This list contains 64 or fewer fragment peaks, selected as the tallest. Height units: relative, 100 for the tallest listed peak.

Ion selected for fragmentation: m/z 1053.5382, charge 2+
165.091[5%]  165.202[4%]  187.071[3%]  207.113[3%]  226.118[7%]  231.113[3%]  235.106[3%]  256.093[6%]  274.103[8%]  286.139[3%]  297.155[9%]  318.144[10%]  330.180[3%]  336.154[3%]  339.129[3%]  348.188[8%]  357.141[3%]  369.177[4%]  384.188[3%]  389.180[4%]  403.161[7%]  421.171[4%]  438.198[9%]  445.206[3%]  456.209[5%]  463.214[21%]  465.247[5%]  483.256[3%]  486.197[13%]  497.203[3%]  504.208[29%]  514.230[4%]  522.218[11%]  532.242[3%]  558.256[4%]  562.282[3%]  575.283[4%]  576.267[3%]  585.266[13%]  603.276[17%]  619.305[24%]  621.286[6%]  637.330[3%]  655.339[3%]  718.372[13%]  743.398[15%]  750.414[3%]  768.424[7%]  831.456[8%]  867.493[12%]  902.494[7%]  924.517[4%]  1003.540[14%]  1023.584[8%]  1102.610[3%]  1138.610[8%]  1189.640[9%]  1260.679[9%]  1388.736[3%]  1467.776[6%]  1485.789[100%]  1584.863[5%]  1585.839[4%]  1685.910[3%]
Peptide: DASFTVPQASVTALVGVN(deam)GSGK [secure, 99%]
Chemical formula: C91H148N24O33
Calculated mass: 2105.0641 Da
Explained intensity: 72%
Backbone bonds with an ion: 17 of 21
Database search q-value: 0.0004
Fragment assignments:
165.091[5%][n/a]  165.202[4%][n/a]  187.071[3%][b2]  207.113[3%][int(SF-CO)]  226.118[7%][int(PQ)]  231.113[3%][n/a]  235.106[3%][int(SF)]  256.093[6%][b3-H2O]  274.103[8%][b3]  286.139[3%][n/a]  297.155[9%][int(PQA)]  318.144[10%][int(SFT-H2O)]  330.180[3%][y4-H2O]  336.154[3%][int(SFT)]  339.129[3%][n/a]  348.188[8%][y4]  357.141[3%][n/a]  369.177[4%][n/a]  384.188[3%][int(PQAS)]  389.180[4%][n/a]  403.161[7%][b4-H2O]  421.171[4%][b4]  438.198[9%][n/a]  445.206[3%][y5-H2O]  456.209[5%][n/a]  463.214[21%][y5]  465.247[5%][n/a]  483.256[3%][int(PQASV)]  486.197[13%][n/a]  497.203[3%][n/a]  504.208[29%][b5-H2O]  514.230[4%][n/a]  522.218[11%][b5]  532.242[3%][n/a]  558.256[4%][n/a]  562.282[3%][y6]  575.283[4%][n/a]  576.267[3%][n/a]  585.266[13%][n/a]  603.276[17%][b6-H2O]  619.305[24%][y7]  621.286[6%][b6]  637.330[3%][n/a]  655.339[3%][n/a]  718.372[13%][y8]  743.398[15%][y16++]  750.414[3%][n/a]  768.424[7%][n/a]  831.456[8%][y9]  867.493[12%][n/a]  902.494[7%][y10]  924.517[4%][n/a]  1003.540[14%][y11]  1023.584[8%][n/a]  1102.610[3%][y12]  1138.610[8%][n/a]  1189.640[9%][y13]  1260.679[9%][y14]  1388.736[3%][y15]  1467.776[6%][y16-H2O]  1485.789[100%][y16]  1584.863[5%][y17]  1585.839[4%][n/a]  1685.910[3%][y18]

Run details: The sample analysed here came from Paracoccus denitrificans SD1. Experimental condition: material: cells. The peptides result from digestion with trypsin. Mass spectrometer: Orbitrap Exploris 480. Fragmentation method: HCD.